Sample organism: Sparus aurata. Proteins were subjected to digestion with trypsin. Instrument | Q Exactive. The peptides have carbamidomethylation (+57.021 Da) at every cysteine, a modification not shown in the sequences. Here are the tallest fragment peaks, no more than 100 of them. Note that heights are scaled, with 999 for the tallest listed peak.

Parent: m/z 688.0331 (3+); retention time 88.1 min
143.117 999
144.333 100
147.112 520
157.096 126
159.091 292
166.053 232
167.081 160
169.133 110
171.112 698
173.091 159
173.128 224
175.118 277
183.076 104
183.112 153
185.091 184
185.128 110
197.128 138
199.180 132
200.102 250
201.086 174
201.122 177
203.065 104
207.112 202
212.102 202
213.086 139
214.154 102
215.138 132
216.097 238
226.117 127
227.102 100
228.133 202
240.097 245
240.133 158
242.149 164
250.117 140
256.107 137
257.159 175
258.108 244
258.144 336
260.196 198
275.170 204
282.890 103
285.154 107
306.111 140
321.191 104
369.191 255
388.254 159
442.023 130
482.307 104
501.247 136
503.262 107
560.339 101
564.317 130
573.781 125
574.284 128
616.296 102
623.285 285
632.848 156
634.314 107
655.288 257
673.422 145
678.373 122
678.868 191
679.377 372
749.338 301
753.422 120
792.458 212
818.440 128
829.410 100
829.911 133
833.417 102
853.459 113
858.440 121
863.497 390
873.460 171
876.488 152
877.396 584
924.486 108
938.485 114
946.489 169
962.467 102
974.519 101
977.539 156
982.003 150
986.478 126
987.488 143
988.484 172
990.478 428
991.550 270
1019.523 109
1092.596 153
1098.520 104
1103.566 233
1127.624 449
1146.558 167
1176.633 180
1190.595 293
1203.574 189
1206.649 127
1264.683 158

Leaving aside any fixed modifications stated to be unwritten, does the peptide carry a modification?
No.

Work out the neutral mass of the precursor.
The expression (m/z − 1.00728) × 3 evaluates to 2061.077 Da.

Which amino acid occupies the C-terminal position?
It is lysine (K).

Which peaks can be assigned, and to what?
  147.112 y1+ +K
  275.170 y2+ +Q
  388.254 y3+ +I
  560.339 y5+ +TA
  673.422 y6+ +L
  1127.624 y10+
  564.317 y10++
  1264.683 y11+ +H
  632.848 y11++
  753.422 y13++ +LQ
  946.489 y16++ +EQE
  982.003 y17++ +A
  171.112 b2+ +VA
  257.159 y2-H2O+
  258.144 y2-NH3+
  873.460 y15-NH3++
  829.410 b15-NH3++
  143.117 a2+
  829.911 b15-NH3++ 13C

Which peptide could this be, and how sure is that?
VAEQELQHPDLELTAIQK
Probability correct: 99%
Runners-up: none found

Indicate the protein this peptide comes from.
protein kinase C (PKN2, A0A671XPI9), residues 671 to 688.

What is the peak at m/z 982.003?
m/z: 982.003 | Ion: y17++ | Description: the last 17 residues (AEQELQHPDLELTAIQK), charge 2+